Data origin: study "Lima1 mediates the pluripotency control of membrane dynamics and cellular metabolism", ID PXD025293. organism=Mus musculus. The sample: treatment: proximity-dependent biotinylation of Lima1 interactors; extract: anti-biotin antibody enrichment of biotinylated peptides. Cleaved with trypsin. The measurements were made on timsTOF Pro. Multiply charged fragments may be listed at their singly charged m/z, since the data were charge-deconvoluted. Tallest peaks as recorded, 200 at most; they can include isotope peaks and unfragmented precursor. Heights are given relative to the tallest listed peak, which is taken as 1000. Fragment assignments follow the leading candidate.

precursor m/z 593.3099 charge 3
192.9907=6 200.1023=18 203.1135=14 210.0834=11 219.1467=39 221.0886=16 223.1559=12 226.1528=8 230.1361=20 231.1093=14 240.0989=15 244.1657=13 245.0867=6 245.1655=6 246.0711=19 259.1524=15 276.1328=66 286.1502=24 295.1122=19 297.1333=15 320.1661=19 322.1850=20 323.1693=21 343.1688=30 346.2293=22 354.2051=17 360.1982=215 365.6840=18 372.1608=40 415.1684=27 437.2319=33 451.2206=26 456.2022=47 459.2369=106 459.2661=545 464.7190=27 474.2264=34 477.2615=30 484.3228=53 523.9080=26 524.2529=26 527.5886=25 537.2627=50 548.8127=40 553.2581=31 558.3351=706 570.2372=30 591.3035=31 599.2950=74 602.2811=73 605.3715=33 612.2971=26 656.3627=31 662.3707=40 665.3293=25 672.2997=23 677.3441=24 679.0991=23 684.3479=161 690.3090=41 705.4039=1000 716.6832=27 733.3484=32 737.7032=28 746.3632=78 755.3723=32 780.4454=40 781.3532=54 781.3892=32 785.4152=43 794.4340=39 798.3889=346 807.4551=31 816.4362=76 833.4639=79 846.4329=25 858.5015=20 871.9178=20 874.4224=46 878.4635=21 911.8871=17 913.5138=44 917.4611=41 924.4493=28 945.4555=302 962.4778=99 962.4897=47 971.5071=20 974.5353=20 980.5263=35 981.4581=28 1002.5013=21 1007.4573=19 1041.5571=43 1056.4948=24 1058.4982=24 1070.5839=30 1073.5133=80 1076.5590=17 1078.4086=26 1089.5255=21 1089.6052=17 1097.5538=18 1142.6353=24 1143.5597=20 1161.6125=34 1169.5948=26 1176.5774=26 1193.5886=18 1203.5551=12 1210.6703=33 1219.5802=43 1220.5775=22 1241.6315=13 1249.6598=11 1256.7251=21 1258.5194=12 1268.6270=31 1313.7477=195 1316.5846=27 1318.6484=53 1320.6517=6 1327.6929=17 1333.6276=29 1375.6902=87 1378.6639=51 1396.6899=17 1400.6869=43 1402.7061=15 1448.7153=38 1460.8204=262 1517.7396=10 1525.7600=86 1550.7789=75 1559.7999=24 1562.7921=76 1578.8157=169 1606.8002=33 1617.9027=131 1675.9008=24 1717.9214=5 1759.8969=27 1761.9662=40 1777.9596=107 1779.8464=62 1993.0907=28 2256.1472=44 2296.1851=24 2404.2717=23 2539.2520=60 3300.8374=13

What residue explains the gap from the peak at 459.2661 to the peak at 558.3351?
The two peaks differ by 99.0690; this matches valine (V), residue mass 99.0684.

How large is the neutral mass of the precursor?
In daltons, 1776.908, from (m/z − 1.00728) × 3.

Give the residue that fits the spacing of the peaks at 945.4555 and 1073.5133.
The distance between the peaks is 128.0578, which fits the residue mass of glutamine (Q), 128.0586.

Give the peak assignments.
360.1982 = y3; 459.2661 = y4; 230.1361 = y4^2; 558.3351 = y5; 705.4039 = y6; 833.4639 = y7; 980.5263 = y8; 1578.8157 = y13; 200.1023 = b2; 684.3479 = b6; 798.3889 = b7; 945.4555 = b8; 1073.5133 = b9; 537.2627 = b9^2; 286.1502 = y2-NH3; 343.1688 = y3-NH3; 816.4362 = y7-NH3; 1448.7153 = y12-NH3; 464.7190 = b8-NH3^2; 1056.4948 = b9-NH3; 1203.5551 = b10-NH3; 602.2811 = b10-NH3^2; 917.4611 = a8; 276.1328 = internal FQ; 322.1850 = internal LAH

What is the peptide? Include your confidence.
1) AQLAHYNFQFVVGQR - very strong, 99%

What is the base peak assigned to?
The identity of the m/z 705.4039 peak is y6: the last 6 residues (FVVGQR), charge 1+.

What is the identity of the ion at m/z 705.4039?
Assignment for m/z 705.4039: y6, i.e. the last 6 residues (FVVGQR), charge 1+.

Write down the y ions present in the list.
y3, y4, y5, y6, y7, y8 and y13.

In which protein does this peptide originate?
Threonine--tRNA ligase, mitochondrial (Tars2, Q3UQ84), residues 665 to 679.